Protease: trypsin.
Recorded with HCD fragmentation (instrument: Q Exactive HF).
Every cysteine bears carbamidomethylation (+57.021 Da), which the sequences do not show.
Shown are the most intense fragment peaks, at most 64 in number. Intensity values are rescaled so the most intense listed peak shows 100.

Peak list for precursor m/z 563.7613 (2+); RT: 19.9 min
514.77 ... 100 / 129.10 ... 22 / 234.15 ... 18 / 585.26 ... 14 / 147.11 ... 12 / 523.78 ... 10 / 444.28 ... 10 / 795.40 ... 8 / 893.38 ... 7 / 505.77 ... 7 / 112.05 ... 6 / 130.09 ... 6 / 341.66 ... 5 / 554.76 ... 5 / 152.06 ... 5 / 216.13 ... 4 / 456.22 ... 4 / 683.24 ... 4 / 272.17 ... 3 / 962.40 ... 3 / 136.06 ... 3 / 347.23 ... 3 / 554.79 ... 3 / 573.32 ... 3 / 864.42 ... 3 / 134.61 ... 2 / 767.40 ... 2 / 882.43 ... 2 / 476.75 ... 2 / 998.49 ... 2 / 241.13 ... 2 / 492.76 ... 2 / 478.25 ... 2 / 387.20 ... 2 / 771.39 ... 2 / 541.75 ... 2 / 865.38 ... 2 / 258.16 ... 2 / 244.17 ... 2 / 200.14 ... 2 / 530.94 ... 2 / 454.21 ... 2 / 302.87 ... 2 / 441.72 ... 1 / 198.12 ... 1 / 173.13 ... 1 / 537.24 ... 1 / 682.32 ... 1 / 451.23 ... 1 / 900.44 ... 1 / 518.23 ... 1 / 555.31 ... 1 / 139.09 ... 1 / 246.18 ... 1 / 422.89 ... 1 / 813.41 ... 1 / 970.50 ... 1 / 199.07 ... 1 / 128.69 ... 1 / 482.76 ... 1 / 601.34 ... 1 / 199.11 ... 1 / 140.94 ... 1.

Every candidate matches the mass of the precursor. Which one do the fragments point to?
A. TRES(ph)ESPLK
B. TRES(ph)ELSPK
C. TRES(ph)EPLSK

It is C, TRES(ph)EPLSK.

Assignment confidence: almost certain
Fragment ions:
- y1+, 147.11
- y2+, 234.15
- y3+, 347.23
- y4+, 444.28
- y5+, 573.32
- b2+, 258.16
- b3+, 387.20
- b5+, 683.24
- b7+, 893.38
- y1-H2O+, 129.10
- y1-NH3+, 130.09
- y2-H2O+, 216.13
- y5-H2O+, 555.31
- y7-H3PO4+, 771.39
- b2-NH3+, 241.13
- b4-H3PO4+, 456.22
- b5-H3PO4+, 585.26
- b6-H3PO4+, 682.32
- b6-H3PO4++, 341.66
- b7-H3PO4+, 795.40
- b8-H3PO4+, 882.43
- b8-H2O+, 962.40
- b8-H3PO4++, 441.72
- a7+, 865.38
- precursor-H3PO4++, 514.77
- precursor-H2O++, 554.76